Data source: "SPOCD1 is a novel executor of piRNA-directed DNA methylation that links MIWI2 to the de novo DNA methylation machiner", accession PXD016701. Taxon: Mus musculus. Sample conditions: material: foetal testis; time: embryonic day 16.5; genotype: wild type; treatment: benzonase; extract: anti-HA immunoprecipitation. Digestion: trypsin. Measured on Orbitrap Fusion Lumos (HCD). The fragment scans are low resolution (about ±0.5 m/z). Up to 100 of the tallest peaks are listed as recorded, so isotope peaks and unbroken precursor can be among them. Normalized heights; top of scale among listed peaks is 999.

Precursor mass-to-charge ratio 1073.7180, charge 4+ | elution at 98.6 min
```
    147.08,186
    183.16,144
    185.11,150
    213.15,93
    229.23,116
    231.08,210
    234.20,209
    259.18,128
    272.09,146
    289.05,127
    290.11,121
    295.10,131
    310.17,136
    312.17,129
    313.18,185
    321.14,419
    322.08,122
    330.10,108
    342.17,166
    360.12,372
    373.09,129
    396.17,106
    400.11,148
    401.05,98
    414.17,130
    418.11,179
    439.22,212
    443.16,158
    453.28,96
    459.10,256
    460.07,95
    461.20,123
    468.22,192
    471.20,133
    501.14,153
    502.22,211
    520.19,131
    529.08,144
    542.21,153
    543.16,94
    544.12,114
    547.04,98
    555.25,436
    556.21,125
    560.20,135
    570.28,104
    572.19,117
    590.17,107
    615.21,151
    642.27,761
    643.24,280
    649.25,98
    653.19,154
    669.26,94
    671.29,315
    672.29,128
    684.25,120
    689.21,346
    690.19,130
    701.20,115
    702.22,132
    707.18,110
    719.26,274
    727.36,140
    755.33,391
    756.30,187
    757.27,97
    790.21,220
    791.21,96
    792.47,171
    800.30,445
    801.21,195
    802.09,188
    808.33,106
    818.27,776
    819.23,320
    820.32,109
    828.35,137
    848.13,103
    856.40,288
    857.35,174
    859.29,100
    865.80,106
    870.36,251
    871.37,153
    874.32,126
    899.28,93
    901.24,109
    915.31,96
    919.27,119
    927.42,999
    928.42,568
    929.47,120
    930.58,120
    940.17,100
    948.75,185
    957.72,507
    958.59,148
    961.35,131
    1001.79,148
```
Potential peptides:
- VTEETEEPIVEC[+57.0215]QEC[+57.0215]ETEVSPSQTGGSSGDLGDISSFSSK (probable, 90%)
Monoisotopic mass: 4290.8428 Da
Error: +0.0 ppm
Explained intensity: 48%
Cleavages seen: 16 of 39
Order not shown by the fragments: V1-E3, I9-S20, P21-L31
Interpreted peaks:
  927.42 y9
  818.27 b7
  642.27 y6
  928.42 y9 isotope
  957.72 y20^2
  800.30 b7-H2O
  555.25 y5
  321.14 y3
  755.33 y7
  689.21 b6
  819.23 b7 isotope
  671.29 b6-H2O
  643.24 y6 isotope
  459.10 b4
  870.36 y8
  234.20 y2
  801.21 b7-H2O isotope
  468.22 y4
  756.30 y7 isotope
  147.08 y1
  542.21 b5-H2O
  871.37 y8 isotope
  560.20 b5
  690.19 b6 isotope
  672.29 b6-H2O isotope
  556.21 y5 isotope
  330.10 b3
  915.31 b8
  460.07 b4 isotope